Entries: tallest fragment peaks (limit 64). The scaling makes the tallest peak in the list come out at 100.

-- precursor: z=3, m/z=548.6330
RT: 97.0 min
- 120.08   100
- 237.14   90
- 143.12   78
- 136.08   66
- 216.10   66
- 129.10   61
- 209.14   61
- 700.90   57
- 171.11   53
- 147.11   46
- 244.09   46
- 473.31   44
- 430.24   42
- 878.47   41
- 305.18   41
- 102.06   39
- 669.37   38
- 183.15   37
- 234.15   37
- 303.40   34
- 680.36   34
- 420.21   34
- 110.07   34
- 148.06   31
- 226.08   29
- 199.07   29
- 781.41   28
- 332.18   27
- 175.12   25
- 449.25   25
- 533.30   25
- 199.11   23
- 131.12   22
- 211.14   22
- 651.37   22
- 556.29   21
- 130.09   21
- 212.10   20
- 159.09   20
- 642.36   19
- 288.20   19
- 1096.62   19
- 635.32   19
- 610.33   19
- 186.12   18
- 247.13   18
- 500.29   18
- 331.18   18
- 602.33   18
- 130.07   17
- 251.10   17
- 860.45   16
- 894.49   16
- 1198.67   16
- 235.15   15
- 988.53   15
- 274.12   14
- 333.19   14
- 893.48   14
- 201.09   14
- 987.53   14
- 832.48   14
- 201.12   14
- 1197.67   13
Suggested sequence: NEVGRLPPTFLDASK
Certainty: 99%
PTMs: none; Calculated monoisotopic mass: 1642.8679 Da; Precursor error: +5.7 ppm; Bonds covered: 12 of 14
Peaks accounted for: 102.06 = imm E | 120.08 = imm F | 129.10 = y1-H2O | 130.09 = y1-NH3 | 147.11 = y1 | 216.10 = a2 | 226.08 = b2-H2O | 234.15 = y2 | 244.09 = b2 | 305.18 = y3 | 420.21 = y4 | 533.30 = y5 | 556.29 = b5 | 642.36 = y12-H2O^2 | 651.37 = y12^2 | 669.37 = b6 | 680.36 = y6 | 700.90 = y13^2 | 781.41 = y7 | 860.45 = y8-H2O | 878.47 = y8

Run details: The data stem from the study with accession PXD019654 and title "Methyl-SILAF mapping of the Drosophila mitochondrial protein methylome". organism=Drosophila melanogaster. Proteins were proteolysed with trypsin. Peptides were fragmented with HCD.